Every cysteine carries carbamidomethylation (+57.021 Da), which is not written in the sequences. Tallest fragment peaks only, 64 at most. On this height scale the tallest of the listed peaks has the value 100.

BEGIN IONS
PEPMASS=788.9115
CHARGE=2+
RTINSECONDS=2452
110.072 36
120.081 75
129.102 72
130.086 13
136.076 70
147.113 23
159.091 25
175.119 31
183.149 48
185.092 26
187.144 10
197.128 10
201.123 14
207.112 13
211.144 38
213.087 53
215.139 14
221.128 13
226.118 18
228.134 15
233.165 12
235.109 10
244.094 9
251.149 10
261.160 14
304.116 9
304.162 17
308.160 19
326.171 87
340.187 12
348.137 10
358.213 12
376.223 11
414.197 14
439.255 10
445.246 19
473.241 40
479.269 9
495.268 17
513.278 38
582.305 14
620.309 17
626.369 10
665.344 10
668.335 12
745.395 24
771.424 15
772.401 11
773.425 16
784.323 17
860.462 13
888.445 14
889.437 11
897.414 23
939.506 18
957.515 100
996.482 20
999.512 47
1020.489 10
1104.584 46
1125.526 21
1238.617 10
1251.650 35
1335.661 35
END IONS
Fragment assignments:
m/z 147.11: y1
m/z 376.22: y3
m/z 513.28: y4
m/z 773.43: y6
m/z 860.46: y7
m/z 957.52: y8
m/z 1104.58: y9
m/z 1251.65: y10
m/z 213.09: b2
m/z 326.17: b3
m/z 473.24: b4
m/z 620.31: b5
m/z 129.10: y1-H2O
m/z 130.09: y1-NH3
m/z 358.21: y3-H2O
m/z 495.27: y4-H2O
m/z 939.51: y8-H2O
m/z 308.16: b3-H2O
m/z 185.09: a2
m/z 445.25: a4
m/z 183.15: int PI-CO
m/z 207.11: int SF-CO
m/z 211.14: int PI
m/z 233.17: int IF-CO
m/z 235.11: int SF
m/z 251.15: int IH
m/z 261.16: int IF
m/z 582.31: int PSFIH
m/z 110.07: imm(H)
m/z 120.08: imm(F)
Rank 1: DPIFFPSFIHTQK
Match confidence: firm, 99%
PTMs: none
Formula: C77H109N17O19
Theoretical neutral mass: 1575.8086 Da
Share of listed intensity explained: 61%
Cleavages seen: 9 of 12
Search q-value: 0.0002
Observed mass: 1575.808 Da
Order not fixed by the main ion series: D1-P2, F8-I9, T11-Q12

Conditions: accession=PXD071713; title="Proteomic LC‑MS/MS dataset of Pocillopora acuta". Sample source (organism): Pocillopora acuta. Sample details: material: whole larvae (pool of 10); time: stage 4 settler. Digest: trypsin. Mass spectrometer Q Exactive HF, fragmentation HCD.